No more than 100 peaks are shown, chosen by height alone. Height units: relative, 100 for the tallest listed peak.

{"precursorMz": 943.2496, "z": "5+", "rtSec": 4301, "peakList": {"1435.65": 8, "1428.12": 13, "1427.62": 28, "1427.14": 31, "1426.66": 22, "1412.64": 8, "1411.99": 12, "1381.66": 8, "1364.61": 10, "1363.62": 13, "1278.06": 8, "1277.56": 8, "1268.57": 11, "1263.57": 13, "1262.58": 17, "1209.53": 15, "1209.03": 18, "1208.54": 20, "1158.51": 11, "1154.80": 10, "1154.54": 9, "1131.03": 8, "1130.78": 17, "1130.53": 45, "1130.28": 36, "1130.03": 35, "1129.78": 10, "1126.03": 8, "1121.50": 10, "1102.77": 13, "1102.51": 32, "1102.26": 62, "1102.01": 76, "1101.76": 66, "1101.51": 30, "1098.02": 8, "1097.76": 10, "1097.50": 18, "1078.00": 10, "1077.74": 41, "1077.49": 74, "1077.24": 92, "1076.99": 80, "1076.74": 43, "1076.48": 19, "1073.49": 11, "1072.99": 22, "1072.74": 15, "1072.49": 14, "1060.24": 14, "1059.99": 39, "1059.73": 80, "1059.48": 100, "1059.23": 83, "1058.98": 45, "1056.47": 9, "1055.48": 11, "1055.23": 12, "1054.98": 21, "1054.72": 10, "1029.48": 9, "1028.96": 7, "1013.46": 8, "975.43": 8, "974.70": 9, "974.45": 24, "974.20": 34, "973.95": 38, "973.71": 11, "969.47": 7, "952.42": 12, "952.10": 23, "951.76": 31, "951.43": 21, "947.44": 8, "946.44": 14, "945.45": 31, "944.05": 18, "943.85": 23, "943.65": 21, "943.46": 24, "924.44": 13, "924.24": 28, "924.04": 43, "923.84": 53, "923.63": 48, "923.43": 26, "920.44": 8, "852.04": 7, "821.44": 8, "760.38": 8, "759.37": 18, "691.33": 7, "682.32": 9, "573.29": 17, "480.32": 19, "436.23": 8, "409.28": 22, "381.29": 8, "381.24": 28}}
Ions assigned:
b4 409.28
y3 436.23
b5 480.32
y4 573.29
y9^2 682.32
y5 759.37
y5 13C 760.38
b8 821.44
y38^5 923.43
y38^5 13C 923.63
y38^5 13C2 923.84
y38^5 13C3 924.04
y6 945.45
y22^3 951.43
y22^3 13C 951.76
y22^3 13C2 952.10
y22^3 13C3 952.42
b26^3 969.47
y15^2 1028.96
y7-17 1059.48
y7 1076.48
y18^2 1208.54
y8 1262.58
y8 13C 1263.57
y19-17^2 1268.57
y9 1363.62
y22^2 1426.66
ID: VPLVAPEDLRDDIIENAPTTHTEEYSGEEKTWMWWHNFR [confident, 99%]
PTMs: none
Chemical formula: C212H307N55O66S
Monoisotopic mass: 4711.2078 Da
Precursor error: +0.8 ppm
Backbone bonds with an ion: 15 of 38
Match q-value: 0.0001
Protein's organism: Homo sapiens

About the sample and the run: Origin (species): Homo sapiens. Sample details: strain: HEK293; material: cells; extract: FLAG immunoprecipitation. Digestion enzyme: trypsin. Peptides were fragmented with HCD and the spectra were recorded on Q Exactive HF.